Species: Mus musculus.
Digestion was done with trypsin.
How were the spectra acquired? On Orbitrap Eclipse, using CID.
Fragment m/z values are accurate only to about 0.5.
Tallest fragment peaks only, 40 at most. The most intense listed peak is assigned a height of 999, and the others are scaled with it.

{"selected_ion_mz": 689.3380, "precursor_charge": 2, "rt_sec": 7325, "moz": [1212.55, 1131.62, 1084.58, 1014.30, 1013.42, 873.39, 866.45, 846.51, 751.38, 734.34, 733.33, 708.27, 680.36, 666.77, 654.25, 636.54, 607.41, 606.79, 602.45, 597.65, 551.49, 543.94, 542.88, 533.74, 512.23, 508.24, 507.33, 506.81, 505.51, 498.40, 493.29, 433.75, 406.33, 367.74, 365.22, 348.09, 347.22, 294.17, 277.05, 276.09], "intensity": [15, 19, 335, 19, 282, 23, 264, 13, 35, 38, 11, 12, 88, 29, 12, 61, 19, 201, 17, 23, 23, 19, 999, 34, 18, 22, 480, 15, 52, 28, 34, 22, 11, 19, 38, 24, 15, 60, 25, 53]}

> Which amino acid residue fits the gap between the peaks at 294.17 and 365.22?
The gap comes to 71.05. The residue that fits is alanine (A), residue mass 71.04.

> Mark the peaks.
1084.58 -> b7, 1013.42 -> b6, 866.45 -> b5, 680.36 -> p-H2O++, 636.54 -> b3, 294.17 -> y2, 276.09 -> y2-H2O, 505.51 -> b2, 365.22 -> y3, 751.38 -> b4, 348.09 -> y3-NH3, 873.39 -> y7, 1014.30 -> b6 isotope, 347.22 -> y3-H2O, 406.33 -> b1

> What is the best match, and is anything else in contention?
[TMTpro]-TVMDDFAQF
Confidence: almost certain

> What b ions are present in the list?
b1, b2, b3, b4, b5, b6 and b7.

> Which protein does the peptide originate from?
Albumin (Alb, P07724), residues 570 to 578.